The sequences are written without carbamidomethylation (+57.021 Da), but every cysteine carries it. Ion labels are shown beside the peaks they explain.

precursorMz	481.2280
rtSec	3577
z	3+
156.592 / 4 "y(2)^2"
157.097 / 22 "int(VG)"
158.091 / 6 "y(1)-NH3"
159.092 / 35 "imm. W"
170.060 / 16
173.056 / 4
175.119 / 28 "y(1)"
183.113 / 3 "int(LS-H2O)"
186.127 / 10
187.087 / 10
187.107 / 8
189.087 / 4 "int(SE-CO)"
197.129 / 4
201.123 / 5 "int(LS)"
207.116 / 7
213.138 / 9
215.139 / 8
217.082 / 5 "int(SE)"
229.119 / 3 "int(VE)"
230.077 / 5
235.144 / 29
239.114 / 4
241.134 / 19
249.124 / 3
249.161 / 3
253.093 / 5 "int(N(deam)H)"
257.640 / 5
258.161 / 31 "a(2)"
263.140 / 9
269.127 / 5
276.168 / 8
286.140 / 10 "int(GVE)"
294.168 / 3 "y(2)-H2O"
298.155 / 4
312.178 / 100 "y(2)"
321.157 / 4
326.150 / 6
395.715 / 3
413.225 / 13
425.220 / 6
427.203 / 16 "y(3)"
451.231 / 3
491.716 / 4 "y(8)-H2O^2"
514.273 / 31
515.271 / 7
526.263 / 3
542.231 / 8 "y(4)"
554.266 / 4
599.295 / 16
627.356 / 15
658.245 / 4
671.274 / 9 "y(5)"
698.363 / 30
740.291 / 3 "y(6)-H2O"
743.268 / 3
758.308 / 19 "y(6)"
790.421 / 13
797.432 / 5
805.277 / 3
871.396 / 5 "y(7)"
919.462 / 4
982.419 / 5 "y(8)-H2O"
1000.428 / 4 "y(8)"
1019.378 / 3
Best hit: WVGVELSEDN(deam)HR (99%)
Modified residues: deamidation on N10; Molecular formula: C62H92N18O22; Error: -0.8 ppm; Explained intensity: 50%; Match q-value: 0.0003; From protein: dTDP-4-dehydrorhamnose 3,5-epimerase (rfbC, Q1LJS1); Position in protein: 99-110; Precursor neutral mass: 1440.662 Da; Stretches of unproven order: W1-V4

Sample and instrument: Sampled organism(s): Cupriavidus metallidurans CH34. The sample: medium: Tris-buffered mineral salt medium with sodium gluconate. Digestion enzyme: trypsin. Setup: Orbitrap Exploris 480, HCD.